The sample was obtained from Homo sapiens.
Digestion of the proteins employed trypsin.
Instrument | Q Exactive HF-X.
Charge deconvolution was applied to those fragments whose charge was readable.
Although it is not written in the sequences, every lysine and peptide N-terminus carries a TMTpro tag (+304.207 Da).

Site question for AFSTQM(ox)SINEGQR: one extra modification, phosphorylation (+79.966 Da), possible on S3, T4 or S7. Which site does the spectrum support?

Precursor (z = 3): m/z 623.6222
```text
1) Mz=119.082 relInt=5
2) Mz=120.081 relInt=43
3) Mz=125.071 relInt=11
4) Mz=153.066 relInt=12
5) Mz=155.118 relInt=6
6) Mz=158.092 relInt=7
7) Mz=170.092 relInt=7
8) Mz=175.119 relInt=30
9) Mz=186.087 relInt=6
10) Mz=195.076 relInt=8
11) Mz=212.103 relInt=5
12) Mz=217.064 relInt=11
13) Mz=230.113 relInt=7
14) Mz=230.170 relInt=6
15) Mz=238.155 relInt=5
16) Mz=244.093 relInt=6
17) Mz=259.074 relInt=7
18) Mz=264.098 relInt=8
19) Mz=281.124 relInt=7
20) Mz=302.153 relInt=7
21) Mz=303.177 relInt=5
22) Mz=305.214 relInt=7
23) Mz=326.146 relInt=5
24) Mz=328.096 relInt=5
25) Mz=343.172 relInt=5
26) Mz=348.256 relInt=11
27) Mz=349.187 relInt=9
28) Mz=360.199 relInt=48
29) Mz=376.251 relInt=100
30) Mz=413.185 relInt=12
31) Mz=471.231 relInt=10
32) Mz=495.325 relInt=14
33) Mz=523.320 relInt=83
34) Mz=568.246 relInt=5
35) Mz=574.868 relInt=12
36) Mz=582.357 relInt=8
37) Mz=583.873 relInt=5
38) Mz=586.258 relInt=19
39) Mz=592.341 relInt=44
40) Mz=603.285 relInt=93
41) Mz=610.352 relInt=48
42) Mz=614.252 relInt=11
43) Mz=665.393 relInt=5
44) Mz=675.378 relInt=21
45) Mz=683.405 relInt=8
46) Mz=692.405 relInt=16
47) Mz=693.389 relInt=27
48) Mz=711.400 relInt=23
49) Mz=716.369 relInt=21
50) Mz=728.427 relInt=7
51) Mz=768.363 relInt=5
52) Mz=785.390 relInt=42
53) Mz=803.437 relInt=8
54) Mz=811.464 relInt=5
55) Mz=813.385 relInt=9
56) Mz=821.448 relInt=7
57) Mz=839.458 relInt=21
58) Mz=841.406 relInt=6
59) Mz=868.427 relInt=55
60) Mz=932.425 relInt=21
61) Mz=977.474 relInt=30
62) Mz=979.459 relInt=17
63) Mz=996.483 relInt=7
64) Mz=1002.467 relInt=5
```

b(4) at 711.400 and b(5) at 839.458 can be explained by S7 but not by T4. Checked against b(3) at 610.352, b(4) at 711.400 and b(5) at 839.458: S7 fits, no fit for S3. The site of modification is S7; the peptide is AFSTQM(ox)S(ph)INEGQR.

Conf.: 99%
Interpreted peaks:
376.251  b(1)
603.285  y(5)
523.320  b(2)
360.199  y(3)
610.352  b(3)
592.341  b(3)-H2O
120.081  imm F
785.390  y(7)-H3PO4
175.119  y(1)
693.389  b(4)-H2O
711.400  b(4)
839.458  b(5)
716.369  y(6)
932.425  y(8)-H3PO4
586.258  y(5)-NH3
495.325  a(2)
348.256  a(1)
471.231  y(4)-H2O
582.357  a(3)
683.405  a(4)
305.214  tag ion
230.113  int(TQ)
158.092  y(1)-NH3
821.448  b(5)-H2O
244.093  int(NE)
186.087  int(GQ)
212.103  int(TQ-H2O)
343.172  y(3)-NH3
303.177  y(2)
811.464  a(5)